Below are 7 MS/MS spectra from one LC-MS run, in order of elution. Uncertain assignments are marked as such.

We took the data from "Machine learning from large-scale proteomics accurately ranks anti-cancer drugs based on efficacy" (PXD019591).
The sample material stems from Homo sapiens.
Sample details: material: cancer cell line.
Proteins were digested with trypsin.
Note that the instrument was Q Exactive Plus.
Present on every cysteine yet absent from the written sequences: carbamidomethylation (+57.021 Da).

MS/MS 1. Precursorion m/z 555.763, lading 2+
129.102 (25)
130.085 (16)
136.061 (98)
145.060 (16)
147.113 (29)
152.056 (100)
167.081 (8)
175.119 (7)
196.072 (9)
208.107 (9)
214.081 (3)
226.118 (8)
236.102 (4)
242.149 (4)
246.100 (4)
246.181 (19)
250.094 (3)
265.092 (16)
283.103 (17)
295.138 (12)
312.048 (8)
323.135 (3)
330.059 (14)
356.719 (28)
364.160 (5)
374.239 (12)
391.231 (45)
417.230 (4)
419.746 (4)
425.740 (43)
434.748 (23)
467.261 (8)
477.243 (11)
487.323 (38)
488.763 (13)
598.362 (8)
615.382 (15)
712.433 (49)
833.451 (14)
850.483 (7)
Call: GSSS[Phospho]PQLQVK, probable; else GSS[Phospho]SPQLQVK, unlikely
Positional isomers that this scan does not fully resolve.
Monoisotopic mass: 1109.5118 Da; Backbone bonds with an ion: 7 of 9; Protein's organism: Homo sapiens; Peptide ends: one end was not made by the enzyme
Explained peaks under the best match:
129.102 (25) "y1-H2O"
130.085 (16) "y1-NH3"
136.061 (98) "n/a"
145.060 (16) "b2"
147.113 (29) "y1"
152.056 (100) "n/a"
167.081 (8) "n/a"
175.119 (7) "n/a"
196.072 (9) "n/a"
208.107 (9) "n/a"
214.081 (3) "b3-H2O"
226.118 (8) "n/a"
236.102 (4) "n/a"
242.149 (4) "n/a"
246.100 (4) "n/a"
246.181 (19) "y2"
250.094 (3) "n/a"
265.092 (16) "n/a"
283.103 (17) "n/a"
295.138 (12) "n/a"
312.048 (8) "n/a"
323.135 (3) "n/a"
330.059 (14) "n/a"
356.719 (28) "y6(2+)"
364.160 (5) "n/a"
374.239 (12) "y3"
391.231 (45) "y7-H3PO4(2+)"
417.230 (4) "n/a"
419.746 (4) "n/a"
425.740 (43) "n/a"
434.748 (23) "y8-H3PO4(2+)"
467.261 (8) "internal-PQLQ"
477.243 (11) "n/a"
487.323 (38) "y4"
488.763 (13) "n/a"
598.362 (8) "n/a"
615.382 (15) "y5"
712.433 (49) "y6"
833.451 (14) "n/a"
850.483 (7) "n/a"

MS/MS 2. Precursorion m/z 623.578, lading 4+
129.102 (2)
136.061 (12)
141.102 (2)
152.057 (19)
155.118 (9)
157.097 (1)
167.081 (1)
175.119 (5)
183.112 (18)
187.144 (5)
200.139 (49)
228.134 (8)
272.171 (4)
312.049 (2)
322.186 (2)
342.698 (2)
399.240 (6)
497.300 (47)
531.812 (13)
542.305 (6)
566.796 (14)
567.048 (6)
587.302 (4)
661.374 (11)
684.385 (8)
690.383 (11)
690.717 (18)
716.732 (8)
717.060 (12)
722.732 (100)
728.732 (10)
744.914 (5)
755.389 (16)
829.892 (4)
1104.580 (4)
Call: NLPSSHLRPITDS[Phospho]PVLGAQRPR, probable
Monoisotopic mass: 2490.2857 Da; Backbone bonds with an ion: 6 of 21; Protein's organism: Homo sapiens; Peptide ends: one end was not made by the enzyme
Explained peaks:
129.102 (2) "n/a"
136.061 (12) "n/a"
141.102 (2) "n/a"
152.057 (19) "n/a"
155.118 (9) "n/a"
157.097 (1) "n/a"
167.081 (1) "n/a"
175.119 (5) "y1"
183.112 (18) "n/a"
187.144 (5) "n/a"
200.139 (49) "a2"
228.134 (8) "b2"
272.171 (4) "y2"
312.049 (2) "n/a"
322.186 (2) "n/a"
342.698 (2) "y6(2+)"
399.240 (6) "y7(2+)"
497.300 (47) "y9(2+)"
531.812 (13) "y10-H3PO4(2+)"
542.305 (6) "n/a"
566.796 (14) "y20(4+)"
567.048 (6) "y20(4+)+i"
587.302 (4) "n/a"
661.374 (11) "n/a"
684.385 (8) "y6"
690.383 (11) "n/a"
690.717 (18) "n/a"
716.732 (8) "n/a"
717.060 (12) "n/a"
722.732 (100) "n/a"
728.732 (10) "n/a"
744.914 (5) "y14-H3PO4(2+)"
755.389 (16) "y20(3+)"
829.892 (4) "n/a"
1104.580 (4) "n/a"

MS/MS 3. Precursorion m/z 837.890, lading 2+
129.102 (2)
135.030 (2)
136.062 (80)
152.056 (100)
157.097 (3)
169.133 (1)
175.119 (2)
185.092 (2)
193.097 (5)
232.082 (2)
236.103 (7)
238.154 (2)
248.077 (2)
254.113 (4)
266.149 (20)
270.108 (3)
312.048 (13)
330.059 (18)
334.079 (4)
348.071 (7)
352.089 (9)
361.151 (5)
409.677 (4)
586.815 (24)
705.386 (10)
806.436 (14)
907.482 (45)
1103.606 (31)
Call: GYPSS[Phospho]PVTTASGTTLR, probable
Monoisotopic mass: 1673.7662 Da; Backbone bonds with an ion: 5 of 15; Protein's organism: Homo sapiens; Peptide ends: one end was not made by the enzyme
Explained peaks:
129.102 (2) "n/a"
135.030 (2) "n/a"
136.062 (80) "n/a"
152.056 (100) "n/a"
157.097 (3) "n/a"
169.133 (1) "n/a"
175.119 (2) "y1"
185.092 (2) "n/a"
193.097 (5) "a2"
232.082 (2) "n/a"
236.103 (7) "n/a"
238.154 (2) "n/a"
248.077 (2) "n/a"
254.113 (4) "n/a"
266.149 (20) "n/a"
270.108 (3) "n/a"
312.048 (13) "n/a"
330.059 (18) "n/a"
334.079 (4) "internal-PSS[Phospho]-H2O"
348.071 (7) "n/a"
352.089 (9) "internal-PSS[Phospho]"
361.151 (5) "n/a"
409.677 (4) "n/a"
586.815 (24) "y12-H3PO4(2+)"
705.386 (10) "y7"
806.436 (14) "y8"
907.482 (45) "y9"
1103.606 (31) "y11"

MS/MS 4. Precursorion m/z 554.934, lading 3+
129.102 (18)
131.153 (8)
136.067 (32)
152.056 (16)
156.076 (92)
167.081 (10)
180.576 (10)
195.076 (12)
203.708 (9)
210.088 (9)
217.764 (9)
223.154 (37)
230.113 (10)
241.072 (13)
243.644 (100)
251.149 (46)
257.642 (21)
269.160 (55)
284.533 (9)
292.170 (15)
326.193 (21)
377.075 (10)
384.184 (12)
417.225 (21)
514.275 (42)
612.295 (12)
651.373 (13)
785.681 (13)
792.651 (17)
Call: HLPS[Phospho]PPLTQEVDLH, probable
Monoisotopic mass: 1661.7814 Da; Backbone bonds with an ion: 5 of 13; Protein's organism: Homo sapiens; Peptide ends: one end was not made by the enzyme
Explained peaks:
129.102 (18) "n/a"
131.153 (8) "n/a"
136.067 (32) "n/a"
152.056 (16) "n/a"
156.076 (92) "y1"
167.081 (10) "n/a"
180.576 (10) "n/a"
195.076 (12) "n/a"
203.708 (9) "n/a"
210.088 (9) "n/a"
217.764 (9) "n/a"
223.154 (37) "a2"
230.113 (10) "internal-TQ"
241.072 (13) "n/a"
243.644 (100) "n/a"
251.149 (46) "b2"
257.642 (21) "b5-H3PO4(2+)"
269.160 (55) "y2"
284.533 (9) "n/a"
292.170 (15) "n/a"
326.193 (21) "n/a"
377.075 (10) "n/a"
384.184 (12) "y3"
417.225 (21) "b4-H3PO4"
514.275 (42) "b5-H3PO4"
612.295 (12) "y5"
651.373 (13) "n/a"
785.681 (13) "n/a"
792.651 (17) "n/a"

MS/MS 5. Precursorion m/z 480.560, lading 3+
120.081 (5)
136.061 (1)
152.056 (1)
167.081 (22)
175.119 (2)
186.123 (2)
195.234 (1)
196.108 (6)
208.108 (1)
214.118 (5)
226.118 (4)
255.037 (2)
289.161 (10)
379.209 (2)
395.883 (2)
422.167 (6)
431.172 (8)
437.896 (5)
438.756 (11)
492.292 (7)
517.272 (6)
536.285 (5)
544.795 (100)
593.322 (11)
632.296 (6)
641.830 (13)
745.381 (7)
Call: SS[Phospho]PPDRIDIFGR, likely; else S[Phospho]SPPDRIDIFGR, unlikely
Positional isomers that this scan does not fully resolve.
Protein's organism: Homo sapiens
Explained peaks under the best match:
120.081 (5) "imm(F)"
136.061 (1) "n/a"
152.056 (1) "n/a"
167.081 (22) "n/a"
175.119 (2) "y1"
186.123 (2) "n/a"
195.234 (1) "n/a"
196.108 (6) "n/a"
208.108 (1) "n/a"
214.118 (5) "n/a"
226.118 (4) "n/a"
255.037 (2) "b2"
289.161 (10) "n/a"
379.209 (2) "y3"
395.883 (2) "y10(3+)"
422.167 (6) "n/a"
431.172 (8) "n/a"
437.896 (5) "n/a"
438.756 (11) "y7(2+)"
492.292 (7) "y4"
517.272 (6) "n/a"
536.285 (5) "y9-NH3(2+)"
544.795 (100) "y9(2+)"
593.322 (11) "y10(2+)"
632.296 (6) "n/a"
641.830 (13) "n/a"
745.381 (7) "n/a"

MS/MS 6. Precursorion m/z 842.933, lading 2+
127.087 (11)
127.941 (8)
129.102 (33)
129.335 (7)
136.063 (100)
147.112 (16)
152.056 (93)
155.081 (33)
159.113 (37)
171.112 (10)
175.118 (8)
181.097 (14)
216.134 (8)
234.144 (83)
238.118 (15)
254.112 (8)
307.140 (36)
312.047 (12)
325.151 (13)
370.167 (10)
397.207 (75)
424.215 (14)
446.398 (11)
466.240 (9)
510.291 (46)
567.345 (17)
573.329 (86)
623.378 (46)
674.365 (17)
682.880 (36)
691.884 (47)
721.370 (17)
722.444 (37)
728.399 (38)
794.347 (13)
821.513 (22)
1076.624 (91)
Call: SVGPTS[Phospho]PSAVVLLYSK, probable
Monoisotopic mass: 1683.8485 Da; Backbone bonds with an ion: 9 of 15; Protein's organism: Homo sapiens; Peptide ends: one end was not made by the enzyme
Explained peaks:
127.087 (11) "internal-GP-CO"
127.941 (8) "n/a"
129.102 (33) "y1-H2O"
129.335 (7) "n/a"
136.063 (100) "n/a"
147.112 (16) "y1"
152.056 (93) "n/a"
155.081 (33) "internal-GP"
159.113 (37) "a2"
171.112 (10) "internal-AV"
175.118 (8) "n/a"
181.097 (14) "n/a"
216.134 (8) "a3"
234.144 (83) "y2"
238.118 (15) "n/a"
254.112 (8) "n/a"
307.140 (36) "n/a"
312.047 (12) "n/a"
325.151 (13) "n/a"
370.167 (10) "n/a"
397.207 (75) "y3"
424.215 (14) "b5-H2O"
446.398 (11) "n/a"
466.240 (9) "n/a"
510.291 (46) "y4"
567.345 (17) "internal-PSAVVL"
573.329 (86) "y11-H3PO4(2+)"
623.378 (46) "y5"
674.365 (17) "n/a"
682.880 (36) "n/a"
691.884 (47) "n/a"
721.370 (17) "y13(2+)"
722.444 (37) "y6"
728.399 (38) "n/a"
794.347 (13) "n/a"
821.513 (22) "y7"
1076.624 (91) "y10"

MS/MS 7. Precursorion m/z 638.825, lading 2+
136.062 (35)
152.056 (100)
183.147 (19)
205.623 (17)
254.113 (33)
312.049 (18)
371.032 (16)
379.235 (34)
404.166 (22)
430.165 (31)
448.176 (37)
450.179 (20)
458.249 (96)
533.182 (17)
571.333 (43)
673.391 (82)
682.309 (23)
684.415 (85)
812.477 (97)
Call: S[Phospho]PSLQLLPWR, likely; else SPS[Phospho]LQLLPWR, unlikely
Positional isomers that this scan does not fully resolve.
Protein's organism: Homo sapiens
Explained peaks under the best match:
136.062 (35) "n/a"
152.056 (100) "n/a"
183.147 (19) "n/a"
205.623 (17) "n/a"
254.113 (33) "b3-H3PO4"
312.049 (18) "n/a"
371.032 (16) "n/a"
379.235 (34) "n/a"
404.166 (22) "n/a"
430.165 (31) "n/a"
448.176 (37) "n/a"
450.179 (20) "n/a"
458.249 (96) "y3"
533.182 (17) "n/a"
571.333 (43) "y4"
673.391 (82) "n/a"
682.309 (23) "n/a"
684.415 (85) "y5"
812.477 (97) "y6"